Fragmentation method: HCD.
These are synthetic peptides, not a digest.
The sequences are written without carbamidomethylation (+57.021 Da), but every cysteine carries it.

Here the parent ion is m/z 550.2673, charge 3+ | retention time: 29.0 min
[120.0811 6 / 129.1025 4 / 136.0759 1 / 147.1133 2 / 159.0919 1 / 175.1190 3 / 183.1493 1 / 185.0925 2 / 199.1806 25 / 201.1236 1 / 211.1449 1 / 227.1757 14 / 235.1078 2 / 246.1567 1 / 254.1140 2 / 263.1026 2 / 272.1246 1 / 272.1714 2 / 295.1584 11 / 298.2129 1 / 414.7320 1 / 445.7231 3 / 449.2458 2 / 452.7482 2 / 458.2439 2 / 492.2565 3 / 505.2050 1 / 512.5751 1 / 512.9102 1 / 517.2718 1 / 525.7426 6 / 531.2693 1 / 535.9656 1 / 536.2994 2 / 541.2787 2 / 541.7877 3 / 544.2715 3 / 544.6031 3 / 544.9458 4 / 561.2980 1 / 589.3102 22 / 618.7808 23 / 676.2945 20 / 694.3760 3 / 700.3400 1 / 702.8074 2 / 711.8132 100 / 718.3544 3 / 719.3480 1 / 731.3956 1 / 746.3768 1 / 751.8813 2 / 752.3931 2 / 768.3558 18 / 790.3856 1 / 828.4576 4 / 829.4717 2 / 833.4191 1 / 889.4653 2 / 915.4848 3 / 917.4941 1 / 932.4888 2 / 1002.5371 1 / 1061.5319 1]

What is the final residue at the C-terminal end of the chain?
Arginine (R)

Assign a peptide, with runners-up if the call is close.
1. LLADWCSGTANRER (confidence 99%)

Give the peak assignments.
immonium W	159.0919
y1	175.1190
a2	199.1806
b2	227.1757
b3	298.2129
y8++	445.7231
y13+++	512.5751
y13+++ isotope	512.9102
y9++	525.7426
y10++	618.7808
y11++	676.2945
y12-H2O++	702.8074
y12++	711.8132
y13++	768.3558
Likely also present: FDNQKLSVEPGYPR [z=3] - b2 263.1026, y2 272.1714, y4 492.2565, b4 505.2050, y5 589.3102, y6 718.3544, b7 833.4191, b8 932.4888, b9 1061.5319